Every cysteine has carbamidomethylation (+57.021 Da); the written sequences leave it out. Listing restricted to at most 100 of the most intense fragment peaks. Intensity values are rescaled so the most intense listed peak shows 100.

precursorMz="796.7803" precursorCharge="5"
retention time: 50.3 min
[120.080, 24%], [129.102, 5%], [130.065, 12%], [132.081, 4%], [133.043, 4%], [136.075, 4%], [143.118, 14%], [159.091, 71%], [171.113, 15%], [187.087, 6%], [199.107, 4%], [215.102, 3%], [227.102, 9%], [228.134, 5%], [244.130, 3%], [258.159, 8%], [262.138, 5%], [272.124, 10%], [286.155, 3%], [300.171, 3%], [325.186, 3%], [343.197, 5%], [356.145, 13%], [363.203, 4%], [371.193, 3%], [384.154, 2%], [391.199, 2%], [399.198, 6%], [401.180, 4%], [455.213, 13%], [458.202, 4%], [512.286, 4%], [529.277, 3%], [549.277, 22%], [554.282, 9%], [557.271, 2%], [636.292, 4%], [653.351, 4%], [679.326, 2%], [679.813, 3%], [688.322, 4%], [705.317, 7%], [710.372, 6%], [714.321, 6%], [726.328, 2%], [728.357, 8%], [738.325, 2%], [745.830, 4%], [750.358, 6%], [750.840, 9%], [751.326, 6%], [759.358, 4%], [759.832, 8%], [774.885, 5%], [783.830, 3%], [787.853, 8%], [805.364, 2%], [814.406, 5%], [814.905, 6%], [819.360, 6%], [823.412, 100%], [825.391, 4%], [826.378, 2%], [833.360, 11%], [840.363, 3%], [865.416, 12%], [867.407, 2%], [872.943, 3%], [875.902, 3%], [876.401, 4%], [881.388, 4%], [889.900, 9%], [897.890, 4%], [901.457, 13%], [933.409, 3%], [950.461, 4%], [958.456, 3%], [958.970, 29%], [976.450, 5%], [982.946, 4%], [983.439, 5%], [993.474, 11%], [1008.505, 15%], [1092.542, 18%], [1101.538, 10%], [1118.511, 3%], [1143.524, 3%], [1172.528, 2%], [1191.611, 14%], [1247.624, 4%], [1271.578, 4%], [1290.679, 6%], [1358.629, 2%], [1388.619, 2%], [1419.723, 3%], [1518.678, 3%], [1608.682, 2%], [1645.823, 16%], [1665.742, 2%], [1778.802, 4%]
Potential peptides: {"VAGYGMIEHGQQSCFLWVDGVPEEVVVQHSELHDK": "near certain"}
Molecular formula: C176H263N47O55S2
Theoretical neutral mass: 3978.8669 Da
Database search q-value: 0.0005
From protein: Oxaloacetate decarboxylase alpha subunit (lpg0466, Q5ZYA6)
Protein positions: 485-519
Measured neutral mass: 3978.865 Da
Residues the ladder does not order: V1-A2, G5-H9, G10-Q11, S30-E31, D34-K35
Assigned peaks: imm. F at 120.080; y1-H2O at 129.102; imm. C(cam) at 133.043; imm. Y at 136.075; a2 at 143.118; imm. W at 159.091; b2 at 171.113; int. PE-CO at 199.107; int. VD at 215.102; int. PE at 227.102; b3 at 228.134; y2-H2O at 244.130; int. WV-CO at 258.159; y2 at 262.138; int. VDG at 272.124; int. WV at 286.155; int. LW at 300.171; int. PEE at 356.145; a4 at 363.203; int. VDGV at 371.193; b4 at 391.199; y3 at 399.198; int. WVD at 401.180; int. VPEE at 455.213; int. WVDG at 458.202; y4 at 512.286; y14(3+) at 549.277; int. PEEVV at 554.282; b12(2+) at 636.292; int. PEEVVV at 653.351; b13(2+) at 679.813; y12(2+) at 710.372; y6 at 728.357; b14(2+) at 759.832; y13(2+) at 774.885; y14-H2O(2+) at 814.406; y14-NH3(2+) at 814.905; y14(2+) at 823.412; b15(2+) at 833.360; y7 at 865.416; y15(2+) at 872.943; b16-NH3(2+) at 881.388; b16(2+) at 889.900; y16(2+) at 901.457; y17-NH3(2+) at 950.461; b9 at 958.456; y17(2+) at 958.970; y8-NH3 at 976.450; b17(2+) at 982.946; b17(2+) iso1 at 983.439; y8 at 993.474; y18(2+) at 1008.505; y9 at 1092.542; y19(2+) at 1101.538; b20(2+) at 1118.511; b11 at 1143.524; y10 at 1191.611; b12 at 1271.578; y11 at 1290.679; b13 at 1358.629; y12 at 1419.723; y14 at 1645.823; b16 at 1778.802

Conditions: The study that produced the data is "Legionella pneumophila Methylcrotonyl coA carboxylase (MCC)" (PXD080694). Species listed for the study: Legionella pneumophila subsp. pneumophila and Legionella pneumophila subsp. pneumophila str. Philadelphia 1. Recorded for this sample: strain: Philadelphia 1 (ATCC 33152); extract: StrepXT affinity purification, SDS-PAGE gel band. Digestion enzyme: trypsin. The experiment used Orbitrap Exploris 240 as its mass spectrometer.